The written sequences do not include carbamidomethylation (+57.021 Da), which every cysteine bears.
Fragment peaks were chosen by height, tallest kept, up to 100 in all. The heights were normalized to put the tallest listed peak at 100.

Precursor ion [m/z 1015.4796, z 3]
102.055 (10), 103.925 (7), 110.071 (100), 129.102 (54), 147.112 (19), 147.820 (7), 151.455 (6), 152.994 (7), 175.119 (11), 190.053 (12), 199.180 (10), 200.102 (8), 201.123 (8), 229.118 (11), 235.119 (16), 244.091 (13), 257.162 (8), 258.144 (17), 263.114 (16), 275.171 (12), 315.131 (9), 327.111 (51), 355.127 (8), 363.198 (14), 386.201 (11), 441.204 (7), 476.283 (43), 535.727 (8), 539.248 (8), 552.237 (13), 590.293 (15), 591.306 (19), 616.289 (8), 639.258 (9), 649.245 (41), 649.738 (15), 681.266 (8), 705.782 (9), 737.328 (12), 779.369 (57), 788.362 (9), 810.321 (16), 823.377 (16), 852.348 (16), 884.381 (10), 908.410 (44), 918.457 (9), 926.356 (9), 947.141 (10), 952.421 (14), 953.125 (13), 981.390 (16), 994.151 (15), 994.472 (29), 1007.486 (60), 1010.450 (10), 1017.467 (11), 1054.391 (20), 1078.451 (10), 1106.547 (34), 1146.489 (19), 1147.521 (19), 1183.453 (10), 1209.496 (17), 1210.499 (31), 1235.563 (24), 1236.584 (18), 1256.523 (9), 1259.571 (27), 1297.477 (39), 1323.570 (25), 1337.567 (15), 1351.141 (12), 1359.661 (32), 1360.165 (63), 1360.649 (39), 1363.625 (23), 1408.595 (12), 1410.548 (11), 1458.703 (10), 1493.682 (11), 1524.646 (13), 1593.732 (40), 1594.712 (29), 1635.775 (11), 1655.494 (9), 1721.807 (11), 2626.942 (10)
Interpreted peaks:
ion	m/z
imm. E	102.055
imm. H	110.071
y1	175.119
b1	190.053
SL internal	201.123
EV internal	229.118
HP internal	235.119
b2-CH4SO	263.114
b2	327.111
y3	363.198
y4	476.283
y5	591.306
b5	639.258
y7	779.369
y14-H2O++	788.362
b7	823.377
y8	908.410
b8	952.421
y9	1007.486
b17-H2O++	1010.450
b9-CH4SO	1017.467
y10	1106.547
b10	1210.499
b11	1323.570
y24-NH3++	1351.141
y24++	1359.661
y24++ M+1	1360.165
y12	1363.625
y14	1593.732
y15	1721.807
Best match: (ac)-M(ox)HPQSLAEEEIKTEQEVVEGMDISTR (prob. 0.99)
Modified residues: acetylation on the N-terminus and oxidation on M1
Monoisotopic mass: 3043.4114 Da
Precursor error: +1.8 ppm
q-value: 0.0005

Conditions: Organism: Homo sapiens. Sample conditions: strain: VCaP; material: prostate cancer cell line. Digestion of the proteins employed trypsin. The instrument was Q Exactive Plus, and the fragmentation method was HCD.